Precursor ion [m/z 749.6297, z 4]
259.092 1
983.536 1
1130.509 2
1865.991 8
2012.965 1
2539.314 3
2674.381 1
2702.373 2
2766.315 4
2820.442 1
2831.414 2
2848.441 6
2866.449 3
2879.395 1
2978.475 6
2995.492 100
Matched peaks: {"y9+": 1130.509, "y17+": 2012.965, "b8+": 983.536, "b16+": 1865.991, "b24+": 2848.441, "y2-H2O+": 259.092, "y23-NH3+": 2766.315, "y24-NH3+": 2879.395, "b22-NH3+": 2539.314, "b23-NH3+": 2702.373, "b24-NH3+": 2831.414, "a24+": 2820.442, "p+": 2995.492}
Assignment: VLSQRQRDELNRAIADYLRSNGYEE
Conf.: about even

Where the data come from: Sample organism: Homo sapiens. Sample conditions: strain: HEK 293T cells (expression host); material: purified recombinant Sgk3 protein; extract: GluC digest. Protein digestion was performed with Glu-C. Instrument for these spectra: Q Exactive. Charge deconvolution was applied to those fragments whose charge was readable.